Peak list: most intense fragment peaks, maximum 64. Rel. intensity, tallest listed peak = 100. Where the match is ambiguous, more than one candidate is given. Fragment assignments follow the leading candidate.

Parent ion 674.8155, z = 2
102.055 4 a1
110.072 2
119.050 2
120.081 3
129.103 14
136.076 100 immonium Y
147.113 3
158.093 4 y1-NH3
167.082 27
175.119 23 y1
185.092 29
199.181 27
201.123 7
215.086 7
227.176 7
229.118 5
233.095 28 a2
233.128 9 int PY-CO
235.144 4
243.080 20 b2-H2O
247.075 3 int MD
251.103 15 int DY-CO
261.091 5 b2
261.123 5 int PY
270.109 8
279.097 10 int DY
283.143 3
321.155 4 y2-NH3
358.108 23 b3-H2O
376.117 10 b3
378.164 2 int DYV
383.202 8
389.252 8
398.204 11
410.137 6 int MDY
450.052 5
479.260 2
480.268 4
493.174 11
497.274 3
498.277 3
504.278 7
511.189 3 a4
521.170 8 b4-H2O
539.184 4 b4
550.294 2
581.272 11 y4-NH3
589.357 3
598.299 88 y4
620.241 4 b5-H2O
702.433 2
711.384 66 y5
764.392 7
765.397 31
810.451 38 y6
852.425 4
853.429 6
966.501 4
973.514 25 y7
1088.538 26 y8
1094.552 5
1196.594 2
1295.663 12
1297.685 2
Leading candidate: EMDYVLPYYR (0.99)
PTMs: none
Molecular formula: C63H89N13O18S
Mass error: -0.4 ppm
Explained intensity: 65%
Bonds covered: 6 of 9
Protein: 2-oxoisovalerate dehydrogenase subunit alpha (bfmBAA, P37940)
Species: Bacillus subtilis
Precursor neutral mass: 1347.616 Da
Stretches of unproven order: E1-M2, P7-Y9

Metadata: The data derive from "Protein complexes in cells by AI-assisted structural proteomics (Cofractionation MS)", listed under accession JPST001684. The specimen is from Bacillus subtilis subsp. subtilis str. 168. Sample conditions: strain: 168. The enzyme used for digestion was trypsin. The mass spectrometer was Q Exactive.